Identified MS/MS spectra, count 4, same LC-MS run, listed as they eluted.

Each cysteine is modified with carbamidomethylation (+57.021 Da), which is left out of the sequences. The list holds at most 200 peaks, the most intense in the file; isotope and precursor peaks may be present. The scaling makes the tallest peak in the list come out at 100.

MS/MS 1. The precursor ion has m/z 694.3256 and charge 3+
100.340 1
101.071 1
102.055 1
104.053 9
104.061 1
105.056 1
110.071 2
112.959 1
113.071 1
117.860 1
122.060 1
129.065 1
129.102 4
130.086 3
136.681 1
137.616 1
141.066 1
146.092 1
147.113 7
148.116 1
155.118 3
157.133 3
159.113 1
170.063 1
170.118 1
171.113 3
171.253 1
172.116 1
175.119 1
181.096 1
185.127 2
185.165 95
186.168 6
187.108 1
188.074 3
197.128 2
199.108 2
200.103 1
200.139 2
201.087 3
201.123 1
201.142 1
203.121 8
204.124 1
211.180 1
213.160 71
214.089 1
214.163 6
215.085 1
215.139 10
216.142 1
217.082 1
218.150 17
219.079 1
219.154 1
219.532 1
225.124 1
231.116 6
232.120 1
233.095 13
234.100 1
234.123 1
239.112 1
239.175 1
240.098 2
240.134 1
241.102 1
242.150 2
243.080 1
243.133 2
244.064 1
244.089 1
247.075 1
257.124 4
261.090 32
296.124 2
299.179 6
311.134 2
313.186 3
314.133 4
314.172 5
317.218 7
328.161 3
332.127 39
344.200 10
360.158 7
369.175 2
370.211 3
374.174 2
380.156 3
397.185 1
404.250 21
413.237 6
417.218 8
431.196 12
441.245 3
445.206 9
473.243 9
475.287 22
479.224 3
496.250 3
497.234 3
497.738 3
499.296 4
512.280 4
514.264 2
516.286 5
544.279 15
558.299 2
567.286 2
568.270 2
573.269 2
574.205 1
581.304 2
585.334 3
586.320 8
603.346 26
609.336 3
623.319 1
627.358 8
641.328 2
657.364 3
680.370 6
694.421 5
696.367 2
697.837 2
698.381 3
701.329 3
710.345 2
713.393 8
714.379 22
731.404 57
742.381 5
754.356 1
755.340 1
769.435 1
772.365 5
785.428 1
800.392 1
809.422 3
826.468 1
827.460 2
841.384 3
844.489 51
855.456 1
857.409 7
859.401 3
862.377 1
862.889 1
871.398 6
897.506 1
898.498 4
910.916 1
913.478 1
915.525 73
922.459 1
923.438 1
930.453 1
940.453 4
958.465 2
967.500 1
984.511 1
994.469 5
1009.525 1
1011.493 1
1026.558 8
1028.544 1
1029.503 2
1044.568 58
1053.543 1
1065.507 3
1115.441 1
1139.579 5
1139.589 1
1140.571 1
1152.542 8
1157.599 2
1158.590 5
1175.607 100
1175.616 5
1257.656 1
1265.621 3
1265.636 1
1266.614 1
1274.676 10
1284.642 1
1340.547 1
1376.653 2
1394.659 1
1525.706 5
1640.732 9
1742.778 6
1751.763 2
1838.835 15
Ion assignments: a(1) 102.06 | imm. M 104.05 | imm. M isotope 105.06 | imm. H 110.07 | y(1) 175.12 | a(2) 215.14 | a(2) isotope 216.14 | b(2)-H2O 225.12 | b(2) 243.13 | y(10)++ 497.74 | y(5) 499.30 | y(7) 627.36 | y(14)++ 697.84 | y(8) 742.38 | y(15)-H2O++ 754.36 | y(9) 857.41 | y(17)++ 871.40 | y(18)-H2O++ 910.92 | y(10) 994.47 | y(11) 1065.51 | y(12) 1152.54 | y(13) 1265.62 | y(13) isotope 1266.61 | y(14)-H2O 1376.65 | y(14) 1394.66 | y(15) 1525.71 | y(16) 1640.73 | y(18) 1838.84
Call: ELPTDMELSAHDDGAPAGVR 90%
Mods: none; Molecular formula: C86H137N25O33S; Error: +0.9 ppm; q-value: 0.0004; Residues whose order the peaks leave open: E1-L2, G14-A15, P16-V19

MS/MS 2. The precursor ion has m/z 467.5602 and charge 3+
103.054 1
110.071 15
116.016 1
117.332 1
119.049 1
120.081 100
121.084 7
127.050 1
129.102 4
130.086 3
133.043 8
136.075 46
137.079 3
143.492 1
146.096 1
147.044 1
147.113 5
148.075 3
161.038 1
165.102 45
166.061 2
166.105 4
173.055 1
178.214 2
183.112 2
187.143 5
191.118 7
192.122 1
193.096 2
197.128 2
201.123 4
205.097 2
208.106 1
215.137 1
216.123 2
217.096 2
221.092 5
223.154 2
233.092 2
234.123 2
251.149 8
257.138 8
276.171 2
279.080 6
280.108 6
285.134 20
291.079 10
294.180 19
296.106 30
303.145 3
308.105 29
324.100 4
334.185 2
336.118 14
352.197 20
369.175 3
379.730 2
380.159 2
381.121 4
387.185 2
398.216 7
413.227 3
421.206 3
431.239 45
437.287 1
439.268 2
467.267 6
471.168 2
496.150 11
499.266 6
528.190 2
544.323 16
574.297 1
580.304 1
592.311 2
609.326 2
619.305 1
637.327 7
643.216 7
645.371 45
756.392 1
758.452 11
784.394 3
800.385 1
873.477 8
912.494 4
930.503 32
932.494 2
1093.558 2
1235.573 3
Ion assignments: imm. H 110.07 | imm. F 120.08 | imm. F isotope 121.08 | y(1)-H2O 129.10 | y(1)-NH3 130.09 | imm. C(cam) 133.04 | imm. Y 136.08 | imm. Y isotope 137.08 | y(1) 147.11 | int(GD) 173.06 | int(IT-CO) 187.14 | int(YG-CO) 193.10 | int(IT-H2O) 197.13 | int(IT) 215.14 | y(3)++ 216.12 | int(YG) 221.09 | int(IH-CO) 223.15 | int(IH) 251.15 | int(HF-CO) 257.14 | y(2)-H2O 276.17 | a(2) 280.11 | int(HF) 285.13 | y(2) 294.18 | int(CY-CO) 296.11 | b(2) 308.11 | int(CY) 324.10 | int(TIH-H2O) 334.19 | int(YGD) 336.12 | int(TIH) 352.20 | y(6)++ 379.73 | int(CYG) 381.12 | int(GDIT) 387.19 | int(IHF) 398.22 | y(3)-H2O 413.23 | y(3) 431.24 | b(3) 471.17 | int(CYGD) 496.15 | int(TIHF) 499.27 | b(4) 528.19 | y(4) 544.32 | b(5) 643.22 | y(5) 645.37 | y(6) 758.45 | y(7) 873.48 | y(8)-H2O 912.49 | y(8) 930.50 | y(9) 1093.56
Call: FCYGDITIHFK 99%
Mods: only the fixed ones; Molecular formula: C66H93N15O17S; Error: -0.5 ppm; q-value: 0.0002; Residues whose order the peaks leave open: F1-C2

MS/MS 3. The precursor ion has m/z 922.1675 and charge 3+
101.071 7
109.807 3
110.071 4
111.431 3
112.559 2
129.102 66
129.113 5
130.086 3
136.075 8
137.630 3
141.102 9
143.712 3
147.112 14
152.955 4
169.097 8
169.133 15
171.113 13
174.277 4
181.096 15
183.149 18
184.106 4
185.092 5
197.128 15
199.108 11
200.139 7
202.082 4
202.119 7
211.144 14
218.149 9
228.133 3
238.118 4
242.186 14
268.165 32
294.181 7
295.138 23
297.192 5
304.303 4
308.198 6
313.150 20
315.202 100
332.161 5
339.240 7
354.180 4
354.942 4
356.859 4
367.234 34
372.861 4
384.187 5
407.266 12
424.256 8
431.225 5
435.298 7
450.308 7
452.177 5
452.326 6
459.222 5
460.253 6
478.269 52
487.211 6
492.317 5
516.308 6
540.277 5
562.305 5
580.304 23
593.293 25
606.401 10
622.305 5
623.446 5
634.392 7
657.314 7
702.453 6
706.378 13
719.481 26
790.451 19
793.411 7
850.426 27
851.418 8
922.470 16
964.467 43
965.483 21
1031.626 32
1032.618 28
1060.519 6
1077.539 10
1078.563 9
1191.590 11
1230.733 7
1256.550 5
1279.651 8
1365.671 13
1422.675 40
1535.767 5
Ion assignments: imm. Q 101.07 | y(1)-H2O 129.10 | y(1)-NH3 130.09 | imm. Y 136.08 | int(AP-CO) 141.10 | y(1) 147.11 | int(AP) 169.10 | int(PV-CO) 169.13 | int(VA) 171.11 | int(PT-H2O) 181.10 | int(PL-CO) 183.15 | int(PS) 185.09 | int(PV) 197.13 | int(PT) 199.11 | y(2)-H2O 200.14 | int(SN) 202.08 | int(PL) 211.14 | y(2) 218.15 | int(NI) 228.13 | b(2) 242.19 | int(PVA) 268.17 | int(PSQ-H2O) 295.14 | y(3)-H2O 297.19 | int(PLP) 308.20 | int(PSQ) 313.15 | y(3) 315.20 | int(YPA) 332.16 | b(3) 339.24 | int(APSQ) 384.19 | int(PLPV) 407.27 | b(4)-NH3 435.30 | b(4) 452.33 | y(4)-H2O 460.25 | y(4) 478.27 | b(10)++ 516.31 | int(PVAPSQ) 580.30 | y(5) 593.29 | b(7)-NH3 702.45 | y(6) 706.38 | b(7) 719.48 | y(7) 793.41 | y(8) 850.43 | y(9) 964.47 | b(10) 1031.63 | y(10)-NH3 1060.52 | y(10) 1077.54 | y(11) 1191.59 | y(13) 1365.67 | y(14) 1422.68 | y(15) 1535.77
Call: LKPLPVAPSQPTLGSSNINGSIDYPAK 99%
Mods: none; Molecular formula: C124H202N32O39; Error: -0.0 ppm; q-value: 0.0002; Residues whose order the peaks leave open: L1-K2, P5-A7, P8-Q10, P11-T12

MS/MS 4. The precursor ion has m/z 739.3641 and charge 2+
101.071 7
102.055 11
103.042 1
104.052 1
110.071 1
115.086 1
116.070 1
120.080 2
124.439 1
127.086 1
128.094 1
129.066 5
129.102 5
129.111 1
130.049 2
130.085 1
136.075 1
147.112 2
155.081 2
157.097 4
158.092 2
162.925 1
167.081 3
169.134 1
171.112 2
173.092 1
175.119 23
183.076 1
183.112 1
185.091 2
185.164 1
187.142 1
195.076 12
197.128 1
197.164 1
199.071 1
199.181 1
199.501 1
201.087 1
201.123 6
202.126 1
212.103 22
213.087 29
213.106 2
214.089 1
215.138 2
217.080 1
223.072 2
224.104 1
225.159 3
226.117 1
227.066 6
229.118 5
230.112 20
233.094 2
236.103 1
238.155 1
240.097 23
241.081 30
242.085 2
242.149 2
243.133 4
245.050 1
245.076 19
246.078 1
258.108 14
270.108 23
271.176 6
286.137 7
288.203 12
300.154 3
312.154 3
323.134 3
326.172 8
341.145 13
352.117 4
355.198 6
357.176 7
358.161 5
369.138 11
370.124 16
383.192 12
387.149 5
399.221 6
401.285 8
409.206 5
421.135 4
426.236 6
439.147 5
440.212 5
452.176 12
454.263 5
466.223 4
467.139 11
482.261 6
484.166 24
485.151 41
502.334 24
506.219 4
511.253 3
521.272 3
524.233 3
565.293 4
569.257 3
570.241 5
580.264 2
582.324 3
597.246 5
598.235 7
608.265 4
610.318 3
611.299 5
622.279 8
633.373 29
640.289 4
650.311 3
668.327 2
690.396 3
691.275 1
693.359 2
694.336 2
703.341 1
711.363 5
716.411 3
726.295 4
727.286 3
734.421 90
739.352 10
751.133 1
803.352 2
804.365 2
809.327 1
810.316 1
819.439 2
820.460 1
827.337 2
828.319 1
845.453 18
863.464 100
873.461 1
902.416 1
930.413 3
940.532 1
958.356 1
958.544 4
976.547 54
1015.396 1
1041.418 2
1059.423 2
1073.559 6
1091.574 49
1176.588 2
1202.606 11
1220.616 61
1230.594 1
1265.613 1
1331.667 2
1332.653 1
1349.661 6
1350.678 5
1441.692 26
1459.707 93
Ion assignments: a(1) 101.07 | imm. E 102.06 | imm. M 104.05 | y(1)-NH3 158.09 | y(1) 175.12 | int(TI-CO) 187.14 | int(TI-H2O) 197.13 | int(DL-CO) 201.12 | int(DL-CO) isotope 202.13 | int(TI) 215.14 | int(ED-CO) 217.08 | int(ED-H2O) 227.07 | int(DL) 229.12 | a(2) 230.11 | int(TM) 233.09 | b(2)-H2O 240.10 | b(2)-NH3 241.08 | b(2)-NH3 isotope 242.09 | int(LE) 243.13 | int(ED) 245.08 | int(ED) isotope 246.08 | b(2) 258.11 | y(2)-NH3 271.18 | y(2) 288.20 | int(EDL) 358.16 | b(3)-H2O 369.14 | b(3)-NH3 370.12 | b(3) 387.15 | y(3) 401.29 | b(4)-H2O 484.17 | b(4)-NH3 485.15 | y(4) 502.33 | b(5)-H2O 597.25 | b(5)-NH3 598.24 | y(5) 633.37 | y(6)-H2O 716.41 | b(6)-H2O 726.30 | y(6) 734.42 | b(7)-H2O 827.34 | b(7)-NH3 828.32 | y(7)-H2O 845.45 | y(7) 863.46 | y(8)-H2O 958.54 | y(8) 976.55 | b(9)-H2O 1059.42 | y(9)-H2O 1073.56 | y(9) 1091.57 | y(10)-H2O 1202.61 | y(10) 1220.62 | y(11) 1349.66
Call: QEEDLETMTILR 99%
Mods: none; Molecular formula: C61H104N16O24S; Error: +0.4 ppm; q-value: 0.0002; Residues whose order the peaks leave open: none

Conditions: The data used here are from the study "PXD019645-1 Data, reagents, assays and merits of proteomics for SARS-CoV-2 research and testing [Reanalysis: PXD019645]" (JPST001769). Digestion of the proteins employed trypsin. The data come from Orbitrap Fusion Lumos.